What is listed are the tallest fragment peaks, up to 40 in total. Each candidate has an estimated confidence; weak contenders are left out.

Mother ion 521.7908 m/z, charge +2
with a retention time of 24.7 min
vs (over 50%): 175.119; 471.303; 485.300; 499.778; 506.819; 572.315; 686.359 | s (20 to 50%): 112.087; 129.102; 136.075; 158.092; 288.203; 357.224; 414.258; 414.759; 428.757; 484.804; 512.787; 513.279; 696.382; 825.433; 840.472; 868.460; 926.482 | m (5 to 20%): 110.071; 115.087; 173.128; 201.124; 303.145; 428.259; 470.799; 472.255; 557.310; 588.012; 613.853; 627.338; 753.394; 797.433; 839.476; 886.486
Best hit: VTRNPQTAR
Certainty: very strong, 99%
Mods: none | Calculated mass: 1041.5679 Da | Precursor mass error: -0.9 ppm | Cleavages seen: 7 of 8 | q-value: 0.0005 | Order not fixed by the main ion series: P5-Q6
Peaks accounted for:
175.12 → y1
572.32 → y5
686.36 → y6
512.79 → prec-H2O^2
926.48 → y8-NH3
868.46 → b8
825.43 → y7-NH3
513.28 → prec-NH3^2
840.47 → a8
357.22 → b3
112.09 → imm(R-NH3)
696.38 → b6
158.09 → y1-NH3
173.13 → a2
797.43 → b7
472.26 → y8^2
201.12 → b2

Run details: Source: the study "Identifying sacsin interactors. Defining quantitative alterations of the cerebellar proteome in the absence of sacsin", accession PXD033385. Organisms in this study: Homo sapiens and Mus musculus. Enzyme used for proteolysis: trypsin. Peptide fragmentation: HCD.